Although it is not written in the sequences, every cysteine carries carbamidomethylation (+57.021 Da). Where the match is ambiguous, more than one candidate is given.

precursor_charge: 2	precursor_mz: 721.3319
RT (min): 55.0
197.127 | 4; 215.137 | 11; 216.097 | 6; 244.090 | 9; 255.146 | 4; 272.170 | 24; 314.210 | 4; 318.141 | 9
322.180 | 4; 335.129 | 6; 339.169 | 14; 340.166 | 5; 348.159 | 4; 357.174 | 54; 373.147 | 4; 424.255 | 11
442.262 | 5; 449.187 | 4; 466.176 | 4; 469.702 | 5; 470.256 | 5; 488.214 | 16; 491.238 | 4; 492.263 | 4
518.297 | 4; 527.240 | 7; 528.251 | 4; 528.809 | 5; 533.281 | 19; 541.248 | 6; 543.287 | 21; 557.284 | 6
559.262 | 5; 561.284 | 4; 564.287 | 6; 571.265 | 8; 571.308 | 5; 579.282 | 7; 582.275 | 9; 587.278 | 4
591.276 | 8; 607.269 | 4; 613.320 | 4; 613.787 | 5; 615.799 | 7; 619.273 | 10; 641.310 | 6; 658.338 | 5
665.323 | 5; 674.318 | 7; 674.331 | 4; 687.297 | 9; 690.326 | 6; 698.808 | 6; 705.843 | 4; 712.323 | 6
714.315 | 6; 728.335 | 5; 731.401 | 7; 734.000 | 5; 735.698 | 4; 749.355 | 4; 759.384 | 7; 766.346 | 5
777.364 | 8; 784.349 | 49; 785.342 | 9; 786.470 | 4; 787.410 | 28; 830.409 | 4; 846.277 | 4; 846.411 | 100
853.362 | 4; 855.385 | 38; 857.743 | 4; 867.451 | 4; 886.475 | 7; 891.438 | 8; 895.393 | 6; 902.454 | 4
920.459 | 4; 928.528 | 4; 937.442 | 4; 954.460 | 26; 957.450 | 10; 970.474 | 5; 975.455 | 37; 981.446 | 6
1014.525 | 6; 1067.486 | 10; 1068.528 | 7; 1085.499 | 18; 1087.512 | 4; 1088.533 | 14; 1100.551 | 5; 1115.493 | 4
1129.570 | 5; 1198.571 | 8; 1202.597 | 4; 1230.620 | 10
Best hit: NEIMVAPDKDYF (confidence 99%)
Modifications: none
Elemental formula: C65H96N14O21S
Calculated monoisotopic mass: 1440.6595 Da
Precursor error: -7.1 ppm
Matched intensity: 32%
Bond coverage: 6 of 11
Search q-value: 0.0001
Measured neutral mass: 1440.649 Da
Peptide ends: one end was not made by the enzyme
Peak identities:
687.297  y5+
784.349  y6+ +P
855.385  y7+ +A
954.460  y8+ +V
1085.499  y9+ +M
1198.571  y10+ +I
244.090  b2+ +NE
357.174  b3+ +I
488.214  b4+ +M
587.278  b5+ +V
766.346  y6-H2O+
937.442  y8-NH3+
1067.486  y9-H2O+
591.276  y10-NH3++
339.169  b3-H2O+
853.362  b8-NH3+
491.238  b9-NH3++
216.097  a2+
712.323  p-H2O++
619.273  int(PDKDY)

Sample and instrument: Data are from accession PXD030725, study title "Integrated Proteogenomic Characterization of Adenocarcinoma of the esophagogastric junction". The sample analysed here came from Homo sapiens. Enzyme used for proteolysis: trypsin. What were the spectra measured on? autoflex.